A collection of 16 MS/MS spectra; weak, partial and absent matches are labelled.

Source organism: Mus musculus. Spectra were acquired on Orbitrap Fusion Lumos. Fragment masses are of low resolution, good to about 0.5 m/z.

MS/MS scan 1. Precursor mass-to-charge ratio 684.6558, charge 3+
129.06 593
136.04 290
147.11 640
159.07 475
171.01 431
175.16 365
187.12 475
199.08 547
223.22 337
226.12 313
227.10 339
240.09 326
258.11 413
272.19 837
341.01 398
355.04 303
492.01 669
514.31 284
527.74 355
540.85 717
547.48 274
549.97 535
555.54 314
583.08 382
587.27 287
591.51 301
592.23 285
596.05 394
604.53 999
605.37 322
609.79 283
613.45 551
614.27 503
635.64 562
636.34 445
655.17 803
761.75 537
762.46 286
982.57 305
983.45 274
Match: ESSEGGVTPQPPPRPPS[+79.9663]PR [85%]; else ESSEGGVT[+79.9663]PQPPPRPPSPR [10%]
Assigned peaks (best match):
y1+	175.16
y2+	272.19
b6+	547.48
y9++ or y15+++	540.85
y11-H3PO4++ or y10++	604.53

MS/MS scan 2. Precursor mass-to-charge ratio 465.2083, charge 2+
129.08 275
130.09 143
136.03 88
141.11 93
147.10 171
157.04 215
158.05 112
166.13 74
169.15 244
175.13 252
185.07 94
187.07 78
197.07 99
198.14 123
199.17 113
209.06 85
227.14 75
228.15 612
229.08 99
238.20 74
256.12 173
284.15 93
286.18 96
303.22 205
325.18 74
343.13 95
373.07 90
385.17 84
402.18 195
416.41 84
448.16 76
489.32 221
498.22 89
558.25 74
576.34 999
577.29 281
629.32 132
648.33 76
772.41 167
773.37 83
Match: SS[+79.9663]VSSVGAR [55%]; else S[+79.9663]SVSSVGAR [45%]
Assigned peaks (best match):
y1+	175.13
y3+	303.22
y4+	402.18
y5+	489.32
y6+	576.34
y2-H2O+	228.15
y3-NH3+	286.18
y6-H2O+	558.25
b2-H3PO4+	157.04
b3-H3PO4+	256.12
b4-H3PO4+	343.13
a2+	227.14
p-H3PO4++	416.41
y6+ isotope	577.29

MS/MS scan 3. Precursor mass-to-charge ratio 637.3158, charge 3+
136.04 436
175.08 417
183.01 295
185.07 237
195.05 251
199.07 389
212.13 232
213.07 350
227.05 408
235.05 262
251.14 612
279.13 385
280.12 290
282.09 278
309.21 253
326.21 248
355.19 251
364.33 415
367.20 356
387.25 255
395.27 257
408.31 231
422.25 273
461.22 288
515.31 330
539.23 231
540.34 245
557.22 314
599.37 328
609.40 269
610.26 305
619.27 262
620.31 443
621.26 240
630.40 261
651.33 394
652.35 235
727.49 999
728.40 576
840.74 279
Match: unassigned

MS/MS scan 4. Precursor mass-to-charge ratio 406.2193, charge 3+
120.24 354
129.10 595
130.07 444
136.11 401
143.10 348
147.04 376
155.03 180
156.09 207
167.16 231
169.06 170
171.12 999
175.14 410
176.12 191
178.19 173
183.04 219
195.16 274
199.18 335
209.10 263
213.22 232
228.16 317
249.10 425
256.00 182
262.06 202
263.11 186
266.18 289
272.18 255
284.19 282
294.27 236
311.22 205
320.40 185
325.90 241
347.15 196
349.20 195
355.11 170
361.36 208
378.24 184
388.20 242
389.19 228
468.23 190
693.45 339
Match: VVAGVAT[+79.9663]ALAHK [99%]
Assigned peaks:
y1+	147.04
y2+	284.19
y3+	355.11
y3++	178.19
y4+	468.23
b2+	199.18
b6++	249.10
y1-H2O+	129.10
y2-H2O+	266.18
a2+	171.12

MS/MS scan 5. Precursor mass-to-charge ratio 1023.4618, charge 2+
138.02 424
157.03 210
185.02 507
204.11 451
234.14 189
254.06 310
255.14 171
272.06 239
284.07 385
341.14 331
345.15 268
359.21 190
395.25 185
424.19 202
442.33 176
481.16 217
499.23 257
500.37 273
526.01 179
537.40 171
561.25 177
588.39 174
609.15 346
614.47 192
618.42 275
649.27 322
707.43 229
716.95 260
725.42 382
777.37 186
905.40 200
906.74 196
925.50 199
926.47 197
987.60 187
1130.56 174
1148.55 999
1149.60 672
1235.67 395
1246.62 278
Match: not identified

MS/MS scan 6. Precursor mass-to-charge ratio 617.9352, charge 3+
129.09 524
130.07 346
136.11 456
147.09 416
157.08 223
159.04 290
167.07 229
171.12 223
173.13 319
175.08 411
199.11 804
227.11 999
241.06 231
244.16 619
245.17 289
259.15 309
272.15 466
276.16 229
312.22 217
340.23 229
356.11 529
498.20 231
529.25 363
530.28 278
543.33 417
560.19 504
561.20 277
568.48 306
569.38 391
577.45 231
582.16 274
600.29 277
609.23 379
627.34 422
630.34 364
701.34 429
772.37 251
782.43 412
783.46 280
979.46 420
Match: EEVAS[+79.9663]EPEEAASPTTPK [99%]
Assigned peaks:
y1+	147.09
y2+	244.16
y3++	173.13
y5+	543.33
y5++	272.15
y6+	630.34
y7+	701.34
y8+	772.37
b2+	259.15
y1-H2O+	129.09
b2-H2O+	241.06
b3-H2O+	340.23
b5-H3PO4+	498.20
b6-H3PO4+	627.34

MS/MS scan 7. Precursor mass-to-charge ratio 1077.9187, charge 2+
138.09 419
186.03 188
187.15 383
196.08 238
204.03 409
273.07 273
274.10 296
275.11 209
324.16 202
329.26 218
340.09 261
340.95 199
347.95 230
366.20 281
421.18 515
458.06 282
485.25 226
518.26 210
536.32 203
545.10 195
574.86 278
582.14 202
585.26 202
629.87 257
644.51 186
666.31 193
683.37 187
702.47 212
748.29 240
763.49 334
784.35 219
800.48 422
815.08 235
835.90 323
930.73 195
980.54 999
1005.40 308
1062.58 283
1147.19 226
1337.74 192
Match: none found

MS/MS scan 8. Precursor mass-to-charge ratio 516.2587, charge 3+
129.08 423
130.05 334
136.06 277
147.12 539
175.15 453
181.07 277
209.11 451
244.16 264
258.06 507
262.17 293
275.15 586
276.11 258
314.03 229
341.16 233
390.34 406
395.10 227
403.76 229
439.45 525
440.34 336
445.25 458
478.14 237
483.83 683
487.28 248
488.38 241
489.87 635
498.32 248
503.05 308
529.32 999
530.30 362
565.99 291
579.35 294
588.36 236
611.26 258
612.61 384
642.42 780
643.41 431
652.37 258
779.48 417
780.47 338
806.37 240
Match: HHTS[+79.9663]PQHILQIR [80%]; else HHT[+79.9663]SPQHILQIR [20%]
Assigned peaks (best match):
y1+	175.15
y4+	529.32
y5+	642.42
y6+	779.48
y6++	390.34
y8++	503.05
b2+	275.15
p-H3PO4+++	483.83
y4+ isotope	530.30
y5+ isotope	643.41

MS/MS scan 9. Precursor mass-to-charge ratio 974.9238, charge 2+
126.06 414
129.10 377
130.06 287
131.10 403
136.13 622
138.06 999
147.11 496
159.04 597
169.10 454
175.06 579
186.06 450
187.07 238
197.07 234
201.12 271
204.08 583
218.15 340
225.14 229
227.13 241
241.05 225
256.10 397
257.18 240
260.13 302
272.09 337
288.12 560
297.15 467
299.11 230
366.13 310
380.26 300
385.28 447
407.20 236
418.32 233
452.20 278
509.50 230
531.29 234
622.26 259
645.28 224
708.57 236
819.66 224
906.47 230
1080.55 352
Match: no peptide assigned

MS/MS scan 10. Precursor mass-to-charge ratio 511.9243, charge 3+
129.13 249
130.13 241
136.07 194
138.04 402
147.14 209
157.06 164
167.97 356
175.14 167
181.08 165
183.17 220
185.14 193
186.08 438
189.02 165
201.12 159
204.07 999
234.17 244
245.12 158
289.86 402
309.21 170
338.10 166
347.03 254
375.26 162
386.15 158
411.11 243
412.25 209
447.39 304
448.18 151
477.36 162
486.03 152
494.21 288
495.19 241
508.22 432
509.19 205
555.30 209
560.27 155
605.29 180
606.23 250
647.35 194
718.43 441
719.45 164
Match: TET[+79.9663]PPPLASLNVSK [65%]; else T[+79.9663]ETPPPLASLNVSK [35%]
Assigned peaks (best match):
y1+	147.14
y2+	234.17
y4+	447.39
y5+	560.27
y6+	647.35
y7+	718.43
b5+	606.23
y1-H2O+	129.13
b5-H3PO4+	508.22
b6-H3PO4+	605.29
y7+ isotope	719.45

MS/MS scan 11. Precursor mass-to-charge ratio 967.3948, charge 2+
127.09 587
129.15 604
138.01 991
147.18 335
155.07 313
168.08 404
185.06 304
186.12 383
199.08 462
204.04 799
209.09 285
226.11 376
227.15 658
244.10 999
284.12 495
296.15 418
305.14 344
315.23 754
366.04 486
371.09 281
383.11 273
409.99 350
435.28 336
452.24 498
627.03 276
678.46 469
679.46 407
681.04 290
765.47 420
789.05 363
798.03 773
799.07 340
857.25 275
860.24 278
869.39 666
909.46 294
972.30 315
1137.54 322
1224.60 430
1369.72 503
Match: GPSPEGSSSSES[+79.9663]SPEHAPK [45%]; else GPSPEGSSSSESS[+79.9663]PEHAPK [20%]; else GPSPEGSSSS[+79.9663]ESSPEHAPK [15%]; else GPS[+79.9663]PEGSSSSESSPEHAPK [5%]; else something else [15%]
Assigned peaks (best match):
y1+	147.18
y2+	244.10
y3+	315.23
y4+	452.24
y6+	678.46
y7+	765.47
b2+	155.07
y1-H2O+	129.15
y2-H2O+	226.11
y11-H3PO4+	1137.54
y12-H3PO4+	1224.60
b8-H2O+	681.04
a2+	127.09

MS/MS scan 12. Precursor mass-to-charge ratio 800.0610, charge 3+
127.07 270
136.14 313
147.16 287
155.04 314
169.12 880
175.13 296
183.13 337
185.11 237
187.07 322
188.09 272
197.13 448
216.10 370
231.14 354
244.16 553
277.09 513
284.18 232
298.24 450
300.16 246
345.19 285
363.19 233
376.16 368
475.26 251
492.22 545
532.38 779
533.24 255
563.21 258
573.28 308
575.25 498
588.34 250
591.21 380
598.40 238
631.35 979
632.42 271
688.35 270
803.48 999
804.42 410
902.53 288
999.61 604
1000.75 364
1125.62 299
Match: NTFEVIPVTSSGS[+79.9663]PVGDVPFIR [90%]
Assigned peaks:
y1+	175.13
y4+	532.38
y5+	631.35
y7+	803.48
y8+	902.53
y9+	999.61
b2+	216.10
b3+	363.19
b4+	492.22
b5+	591.21
b11++	588.34
y11-H3PO4+	1125.62
b3-H2O+	345.19
b4-NH3+	475.26
b5-H2O+	573.28
a5+ or y11-H3PO4++	563.21
y4+ isotope	533.24
y5+ isotope	632.42
y7+ isotope	804.42
y9+ isotope	1000.75

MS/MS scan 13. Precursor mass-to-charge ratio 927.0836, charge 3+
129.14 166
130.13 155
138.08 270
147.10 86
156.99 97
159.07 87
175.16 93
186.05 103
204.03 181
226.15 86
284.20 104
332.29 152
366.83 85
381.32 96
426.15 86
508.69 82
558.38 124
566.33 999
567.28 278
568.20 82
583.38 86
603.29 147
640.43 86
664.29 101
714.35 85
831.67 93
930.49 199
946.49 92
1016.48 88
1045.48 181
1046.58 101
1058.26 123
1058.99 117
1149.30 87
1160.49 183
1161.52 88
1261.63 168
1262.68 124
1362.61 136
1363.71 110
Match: none found

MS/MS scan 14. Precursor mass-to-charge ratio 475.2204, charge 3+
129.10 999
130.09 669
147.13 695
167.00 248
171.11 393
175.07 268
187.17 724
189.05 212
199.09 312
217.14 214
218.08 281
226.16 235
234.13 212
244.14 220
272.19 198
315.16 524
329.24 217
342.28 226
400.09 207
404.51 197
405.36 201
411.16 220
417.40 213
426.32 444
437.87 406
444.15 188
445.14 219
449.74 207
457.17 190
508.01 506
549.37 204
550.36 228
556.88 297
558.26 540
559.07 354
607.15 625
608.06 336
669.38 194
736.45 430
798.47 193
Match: LPTSEEERS[+79.9663]PAK [98%]
Assigned peaks:
y1+	147.13
y2+	218.08
y3+	315.16
y9++	556.88
y10++	607.15
y10+++	405.36
y11+++	437.87
b6++	329.24
y1-H2O+	129.10
y6-H3PO4+	669.38
y7-H3PO4+	798.47
y9-H3PO4++	508.01
y10-H3PO4++	558.26

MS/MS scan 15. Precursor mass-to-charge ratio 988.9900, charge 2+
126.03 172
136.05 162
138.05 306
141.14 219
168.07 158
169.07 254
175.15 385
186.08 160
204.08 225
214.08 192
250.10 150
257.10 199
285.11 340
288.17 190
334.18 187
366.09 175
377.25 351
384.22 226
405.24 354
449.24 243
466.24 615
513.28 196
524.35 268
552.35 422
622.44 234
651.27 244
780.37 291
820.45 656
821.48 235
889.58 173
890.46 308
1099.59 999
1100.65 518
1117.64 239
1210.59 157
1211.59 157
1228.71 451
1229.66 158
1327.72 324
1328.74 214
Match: APVHFVEPLS[+79.9663]PTGVPGHR [98%]
Assigned peaks:
y1+	175.15
y4+	466.24
y6+	622.44
y8+	820.45
b2+	169.07
b4+	405.24
b5+	552.35
b6+	651.27
b7+	780.37
y4-NH3+	449.24
y9-H3PO4+	889.58
y11-H3PO4+	1099.59
y12-H3PO4+	1228.71
y13-H3PO4+	1327.72
b3-H2O+	250.10
a2+	141.14
a4+	377.25
a5+	524.35
y8+ isotope	821.48
y12-H3PO4+ isotope	1229.66
y13-H3PO4+ isotope	1328.74

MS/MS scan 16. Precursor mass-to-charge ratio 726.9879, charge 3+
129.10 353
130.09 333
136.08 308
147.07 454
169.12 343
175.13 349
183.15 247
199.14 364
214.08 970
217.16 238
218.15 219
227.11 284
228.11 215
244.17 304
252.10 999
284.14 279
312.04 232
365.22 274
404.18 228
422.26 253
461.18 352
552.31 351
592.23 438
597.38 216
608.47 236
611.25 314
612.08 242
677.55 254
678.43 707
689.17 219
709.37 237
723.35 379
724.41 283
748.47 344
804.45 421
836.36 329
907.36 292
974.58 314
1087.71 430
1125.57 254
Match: KSS[+79.9663]LDLNSSEMAIMMGADAK [55%]; else KS[+79.9663]SLDLNSSEMAIMMGADAK [40%]
Assigned peaks (best match):
y1+	147.07
y2+	218.15
y4+	404.18
y5+	461.18
y6+	592.23
y7+	723.35
y8+	836.36
y9+	907.36
b5+	611.25
y1-H2O+	129.10
b3-H2O++	183.15